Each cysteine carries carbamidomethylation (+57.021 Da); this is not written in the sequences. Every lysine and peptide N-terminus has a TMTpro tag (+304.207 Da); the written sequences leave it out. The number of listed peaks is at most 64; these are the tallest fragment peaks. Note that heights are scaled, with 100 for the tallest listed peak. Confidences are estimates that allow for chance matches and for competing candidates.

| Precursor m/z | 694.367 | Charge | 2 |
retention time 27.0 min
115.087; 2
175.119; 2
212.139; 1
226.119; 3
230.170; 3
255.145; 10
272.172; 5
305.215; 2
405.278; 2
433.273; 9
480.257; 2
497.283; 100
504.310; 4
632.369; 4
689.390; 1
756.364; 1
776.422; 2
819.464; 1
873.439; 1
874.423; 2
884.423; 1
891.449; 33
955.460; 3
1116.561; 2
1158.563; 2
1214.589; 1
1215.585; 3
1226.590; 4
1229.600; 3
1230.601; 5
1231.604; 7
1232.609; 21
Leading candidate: QAQGSDPQPR
Match probability: 99%
Alternatives: none close
Modifications: only the fixed ones | Formula: C51[13C]7H95N17[15N]2O20 | Monoisotopic mass: 1386.7176 Da | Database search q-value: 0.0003 | Protein match: Sphingomyelin phosphodiesterase 4 (Smpd4, Q6ZPR5) | Protein's organism: Mus musculus
Peak identities:
115.087; 2 ?
175.119; 2 y1
212.139; 1 ?
226.119; 3 internal PQ
230.170; 3 ?
255.145; 10 y2-NH3
272.172; 5 y2
305.215; 2 whole tag
405.278; 2 a1
433.273; 9 b1
480.257; 2 y4-NH3
497.283; 100 y4
504.310; 4 b2
632.369; 4 b3
689.390; 1 b4
756.364; 1 y7
776.422; 2 b5
819.464; 1 ?
873.439; 1 b6-H2O
874.423; 2 b6-NH3
884.423; 1 y8
891.449; 33 b6
955.460; 3 y9
1116.561; 2 b8
1158.563; 2 ?
1214.589; 1 ?
1215.585; 3 ?
1226.590; 4 ?
1229.600; 3 ?
1230.601; 5 ?
1231.604; 7 ?
1232.609; 21 ?

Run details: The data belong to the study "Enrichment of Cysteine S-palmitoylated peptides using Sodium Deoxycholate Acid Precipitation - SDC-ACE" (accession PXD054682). The study covers Acyrthosiphon pisum and Mus musculus. Protease: trypsin. The method of fragmentation was HCD.